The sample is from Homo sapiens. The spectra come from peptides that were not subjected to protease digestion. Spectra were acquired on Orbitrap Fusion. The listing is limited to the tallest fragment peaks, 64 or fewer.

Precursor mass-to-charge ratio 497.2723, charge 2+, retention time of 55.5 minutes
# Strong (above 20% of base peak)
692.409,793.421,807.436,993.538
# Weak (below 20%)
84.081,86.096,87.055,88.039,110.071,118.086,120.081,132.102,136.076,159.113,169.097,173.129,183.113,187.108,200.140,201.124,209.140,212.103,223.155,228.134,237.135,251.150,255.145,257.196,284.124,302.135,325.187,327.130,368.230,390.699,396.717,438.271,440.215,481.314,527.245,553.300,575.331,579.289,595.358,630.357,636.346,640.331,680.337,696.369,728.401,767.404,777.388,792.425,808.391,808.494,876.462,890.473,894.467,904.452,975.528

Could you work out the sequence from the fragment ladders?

The 2+ precursor ion, m/z 497.2723, has neutral mass 992.530 Da.

Take water plus a proton (19.018) as the start and read the y series from the C-terminus:
y1 118.086: +99.068 = V
y2 255.145: +137.059 = H
y3 368.230: +113.085 = L/I
y4 481.314: +113.084 = L/I
y5 595.358: +114.044 = N
y6 692.409: +97.051 = P
y7 807.436: +115.027 = D
y8 894.467: +87.031 = S
Interval from the last y ion to the full peptide (MH+): 99.07 = V

b series | from N-terminus | start H+ (1.007):
b2 187.108: +186.101 = possibly S + V
b3 302.135: +115.027 = D
b(n) 876.462: +574.327 = residues not identified by this step
Whole peptide (MH+, less water) minus the last b ion: 99.06 = V

The match is the peptide VSDPNLIHV. Its calculated mass is 992.529 Da. These steps cannot tell L from I.

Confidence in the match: 99%
What each peak is: y1 (118.086); y2 (255.145); y3 (368.230); y4 (481.314); y5 (595.358); y6 (692.409); y7 (807.436); y8 (894.467); b2 (187.108); b3 (302.135); b8 (876.462); y2-H2O (237.135); b2-H2O (169.097); b3-H2O (284.124); a2 (159.113); precursor (993.538); int. PNL (325.187); int. DPN (327.130); int. PNLI (438.271); int. DPNL (440.215); int. PNLIH (575.331); immonium L/I (86.096); immonium N (87.055); immonium D (88.039); immonium H (110.071)